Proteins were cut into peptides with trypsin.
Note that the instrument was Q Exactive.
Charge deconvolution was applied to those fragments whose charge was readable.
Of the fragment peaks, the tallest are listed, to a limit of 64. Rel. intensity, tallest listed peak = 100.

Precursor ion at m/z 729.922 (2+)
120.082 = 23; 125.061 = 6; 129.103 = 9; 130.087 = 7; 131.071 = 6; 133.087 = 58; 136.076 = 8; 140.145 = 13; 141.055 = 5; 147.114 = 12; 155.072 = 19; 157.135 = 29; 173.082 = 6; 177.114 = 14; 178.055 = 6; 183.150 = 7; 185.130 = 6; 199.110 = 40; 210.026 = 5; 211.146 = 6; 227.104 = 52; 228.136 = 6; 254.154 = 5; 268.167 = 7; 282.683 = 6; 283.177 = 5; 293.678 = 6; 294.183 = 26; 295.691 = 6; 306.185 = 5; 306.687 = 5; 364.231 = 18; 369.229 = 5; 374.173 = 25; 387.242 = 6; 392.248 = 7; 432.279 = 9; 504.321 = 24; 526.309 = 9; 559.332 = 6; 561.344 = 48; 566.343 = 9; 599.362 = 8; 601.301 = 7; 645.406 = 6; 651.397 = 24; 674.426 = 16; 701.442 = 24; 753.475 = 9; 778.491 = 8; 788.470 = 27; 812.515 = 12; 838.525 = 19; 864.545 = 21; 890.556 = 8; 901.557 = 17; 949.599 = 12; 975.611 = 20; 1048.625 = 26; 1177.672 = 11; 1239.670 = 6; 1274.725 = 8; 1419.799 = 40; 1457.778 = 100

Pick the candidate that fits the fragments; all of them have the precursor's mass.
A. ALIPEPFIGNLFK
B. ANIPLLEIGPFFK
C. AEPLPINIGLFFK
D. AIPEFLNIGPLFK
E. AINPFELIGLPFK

Answer: D
b and y ion matches: 4 for A, 2 for B, 3 for C, 11 for D and 7 for E.

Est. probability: 99%
Labelled peaks: {"y5": 561.344, "a2": 157.135, "y7": 788.470, "y2": 294.183, "y9": 1048.625, "int PEF": 374.173, "y4": 504.321, "immonium F": 120.082, "y8": 901.557, "y6": 674.426, "y1": 147.114, "y10": 1177.672, "y1-H2O": 129.103, "y11": 1274.725, "int IGP": 268.167, "y1-NH3": 130.087, "int PEFLN": 601.301, "b2": 185.130}